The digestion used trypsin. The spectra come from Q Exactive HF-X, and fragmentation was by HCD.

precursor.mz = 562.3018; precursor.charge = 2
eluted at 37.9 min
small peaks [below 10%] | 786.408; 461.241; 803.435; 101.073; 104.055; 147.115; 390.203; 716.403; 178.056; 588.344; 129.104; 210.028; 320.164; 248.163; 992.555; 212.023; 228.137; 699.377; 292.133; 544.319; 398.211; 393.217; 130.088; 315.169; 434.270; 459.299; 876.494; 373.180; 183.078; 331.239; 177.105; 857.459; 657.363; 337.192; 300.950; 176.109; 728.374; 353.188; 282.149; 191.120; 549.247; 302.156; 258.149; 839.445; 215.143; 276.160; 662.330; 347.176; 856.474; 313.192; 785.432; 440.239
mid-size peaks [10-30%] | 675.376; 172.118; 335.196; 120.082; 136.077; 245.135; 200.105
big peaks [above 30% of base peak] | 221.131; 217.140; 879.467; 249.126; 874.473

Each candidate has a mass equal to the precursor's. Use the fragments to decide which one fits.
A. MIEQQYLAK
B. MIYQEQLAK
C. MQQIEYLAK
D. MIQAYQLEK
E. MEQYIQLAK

Best fit: B

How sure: 0.99
Assigned peaks: a2 at 217.140 | y7 at 879.467 | immonium Y at 136.077 | b2 at 245.135 | immonium Q at 101.073 | immonium M at 104.055 | y1 at 147.115 | y6 at 716.403 | y5 at 588.344 | y1-18 at 129.104 | y8 at 992.555 | y6-17 at 699.377 | y1-17 at 130.088 | y4 at 459.299 | y3 at 331.239 | int(QLA) at 313.192 | y7^2 at 440.239
Probable co-eluting peptide: TFAQLTANEK/2 at m/z 561.79, with b2 at 249.126 | y2 at 276.160 | b3 at 320.164 | y3 at 390.203 | y4 at 461.241 | y6 at 675.376 | y7 at 803.435 | y8 at 874.473